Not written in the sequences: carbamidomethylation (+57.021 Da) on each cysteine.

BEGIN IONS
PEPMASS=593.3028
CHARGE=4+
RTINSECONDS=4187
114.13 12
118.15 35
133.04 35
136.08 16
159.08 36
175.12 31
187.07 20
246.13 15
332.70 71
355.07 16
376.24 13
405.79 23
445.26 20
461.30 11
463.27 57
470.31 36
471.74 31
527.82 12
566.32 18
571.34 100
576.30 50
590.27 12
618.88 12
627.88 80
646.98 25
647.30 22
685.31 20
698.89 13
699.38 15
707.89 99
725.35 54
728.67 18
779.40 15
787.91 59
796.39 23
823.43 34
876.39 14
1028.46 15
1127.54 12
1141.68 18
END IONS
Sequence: (+32.06)-TLESMMACCLSDEVK(+32.06)ESK(+32.06)R
Chance of being right: 0.90
Competing matches: nothing close
Modified residues: a deuterated dimethyl label on the N-terminus, a deuterated dimethyl label on K15 and a deuterated dimethyl label on K18
Molecular formula: C96H156[2H]12N26O34S4
Calculated mass: 2369.1852 Da
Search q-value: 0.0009
Organism: Mus musculus
Order not shown by the fragments: T1-E3, V14-K18
Assignments: 571.34 [y9^2+] | 707.89 [y11^2+] | 627.88 [y10^2+] | 787.91 [y12^2+] | 463.27 [b4] | 725.35 [b6] | 576.30 [b5-18] | 470.31 [y7^2+] | 133.04 [Imm-C(cam)] | 823.43 [y13^2+] | 175.12 [y1] | 405.79 [y6^2+] | 796.39 [b7] | 445.26 [b4-18] | 1141.68 [y9] | 779.40 [y12-17^2+] | 699.38 [y11-17^2+] | 376.24 [b3] | 698.89 [y11-18^2+] | 527.82 [y8^2+] | 618.88 [y10-18^2+] | 461.30 [y7-18^2+]

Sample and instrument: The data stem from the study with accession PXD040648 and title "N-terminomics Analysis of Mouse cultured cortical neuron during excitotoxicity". Species: Mus musculus. Recorded for this sample: strain: C57BL/6; material: primary cortical neurons (embryonic, 7 days in vitro); medium: neurobasal medium with B27; extract: N-terminal peptide enrichment (TAILS); fraction: fraction 2. The sample was digested using trypsin. Fragment spectra were generated by HCD and measured on LTQ Orbitrap.